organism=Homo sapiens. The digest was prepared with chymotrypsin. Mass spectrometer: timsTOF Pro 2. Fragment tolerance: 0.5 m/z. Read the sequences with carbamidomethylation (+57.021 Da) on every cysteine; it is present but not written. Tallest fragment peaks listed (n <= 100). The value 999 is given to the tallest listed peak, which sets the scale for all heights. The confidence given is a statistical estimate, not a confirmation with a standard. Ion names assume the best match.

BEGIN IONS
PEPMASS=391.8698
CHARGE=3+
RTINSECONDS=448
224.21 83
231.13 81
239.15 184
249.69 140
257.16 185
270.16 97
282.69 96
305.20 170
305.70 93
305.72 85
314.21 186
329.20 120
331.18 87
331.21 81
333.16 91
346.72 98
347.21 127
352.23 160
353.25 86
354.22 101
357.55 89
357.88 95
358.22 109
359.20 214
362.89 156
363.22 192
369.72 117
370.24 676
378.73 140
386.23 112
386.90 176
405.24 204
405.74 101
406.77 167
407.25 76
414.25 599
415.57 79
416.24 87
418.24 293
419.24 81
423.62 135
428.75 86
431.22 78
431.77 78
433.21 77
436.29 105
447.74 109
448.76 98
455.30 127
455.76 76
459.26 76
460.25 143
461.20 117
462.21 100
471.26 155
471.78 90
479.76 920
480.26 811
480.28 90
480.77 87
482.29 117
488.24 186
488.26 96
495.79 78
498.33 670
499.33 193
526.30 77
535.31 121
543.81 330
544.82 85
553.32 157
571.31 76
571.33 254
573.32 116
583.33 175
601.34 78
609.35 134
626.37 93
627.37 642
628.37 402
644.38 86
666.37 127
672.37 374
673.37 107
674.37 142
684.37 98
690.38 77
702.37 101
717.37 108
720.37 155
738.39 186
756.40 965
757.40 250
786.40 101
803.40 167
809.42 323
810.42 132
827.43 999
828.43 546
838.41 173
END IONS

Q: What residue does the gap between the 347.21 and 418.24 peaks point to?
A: Here the gap is 71.03, a match for alanine (A) with its residue mass of 71.04.

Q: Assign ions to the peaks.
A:
ion	m/z
y2 +TH	257.16
y3 +L	370.24
y4 +K	498.33
y5 +E	627.37
y5++	314.21
y6 +E	756.40
y6++	378.73
y7 +A	827.43
y7++	414.25
y8++ +M	479.76
y9++ +K	543.81
b3 +SKM	347.21
b4 +A	418.24
b8++	459.26
y2-H2O	239.15
y3-H2O	352.23
b3-H2O	329.20
b4 isotope	419.24
y4 isotope	499.33
y6 isotope	757.40
y7 isotope	828.43

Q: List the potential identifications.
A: SKMAEEKLTH
P(correct): 99%
Runners-up: none found

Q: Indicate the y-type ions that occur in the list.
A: y2, y3, y4, y5, y6, y7, y8 and y9.